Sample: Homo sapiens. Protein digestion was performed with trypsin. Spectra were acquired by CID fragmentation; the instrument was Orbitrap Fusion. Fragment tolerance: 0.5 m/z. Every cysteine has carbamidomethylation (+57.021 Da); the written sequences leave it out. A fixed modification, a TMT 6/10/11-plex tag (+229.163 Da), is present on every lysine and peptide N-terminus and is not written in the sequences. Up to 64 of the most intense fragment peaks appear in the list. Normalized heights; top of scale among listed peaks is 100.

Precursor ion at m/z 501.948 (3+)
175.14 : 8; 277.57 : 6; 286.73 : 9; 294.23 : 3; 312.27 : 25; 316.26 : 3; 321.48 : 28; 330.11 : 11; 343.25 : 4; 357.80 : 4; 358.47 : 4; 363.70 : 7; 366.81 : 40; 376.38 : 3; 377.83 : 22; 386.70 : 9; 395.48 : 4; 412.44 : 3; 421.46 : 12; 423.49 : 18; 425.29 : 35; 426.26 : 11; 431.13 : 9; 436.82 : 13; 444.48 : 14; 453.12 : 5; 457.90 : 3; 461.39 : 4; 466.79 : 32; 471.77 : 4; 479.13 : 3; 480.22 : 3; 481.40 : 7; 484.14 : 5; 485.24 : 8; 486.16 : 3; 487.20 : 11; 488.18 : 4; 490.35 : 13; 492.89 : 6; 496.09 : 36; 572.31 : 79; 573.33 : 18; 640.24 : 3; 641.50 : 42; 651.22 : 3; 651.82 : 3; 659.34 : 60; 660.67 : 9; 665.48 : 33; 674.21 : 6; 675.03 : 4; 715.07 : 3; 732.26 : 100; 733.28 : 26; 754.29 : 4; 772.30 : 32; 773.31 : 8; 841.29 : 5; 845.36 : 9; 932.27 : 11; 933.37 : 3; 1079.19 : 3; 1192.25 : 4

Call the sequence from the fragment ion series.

Neutral mass 1502.822 Da (precursor m/z 501.948, 3+).

The y-ion series, read from the C-terminus, with a start of 19.018 (water plus a proton):
y1 175.14: +156.12 = R
y2 312.27: +137.13 = H
y3 425.29: +113.02 = L/I
y5 732.26: +306.97 = possibly C(+57.02) + F, or C(+57.02) + M(+15.99) (order not shown)
y6 845.36: +113.10 = L/I
End of the y ladder to MH+: 658.47 = a gap, not read here

We read the b series from the N-terminus, starting from a proton (1.007):
b1 343.25: +342.24 = L/I with the terminal +229.16
b2 444.48: +101.23 = T
b4 659.34: +214.86 = possibly N + T, or Q + S (order not shown)
b5 772.30: +112.96 = L/I

Reading, N- to C-terminus: LT[214.86 Da]L[306.97 Da]LHR (unresolved stretches are given as masses). L = Leu or Ile.

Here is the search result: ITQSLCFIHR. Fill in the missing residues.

214.86 = QS (calculated 215.091)
306.97 = C[Carbamidomethyl]F (calculated 307.099)
The whole peptide comes to 1502.823 Da, against 1502.822 measured.

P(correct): 99%
Ion assignments: 175.14 [y1+], 312.27 [y2+], 425.29 [y3+], 732.26 [y5+], 366.81 [y5++], 845.36 [y6+], 423.49 [y6++], 343.25 [b1+], 444.48 [b2+], 659.34 [b4+], 330.11 [b4++], 772.30 [b5+], 386.70 [b5++], 665.48 [b9++], 377.83 [b5-H2O++], 286.73 [y4++ or b3++], 466.79 [y7++ or b6++], 572.31 [y4+ or b3+], 932.27 [y7+ or b6+], 496.09 [precursor-H2O+++], 733.28 [y5+ 13C], 773.31 [b5+ 13C]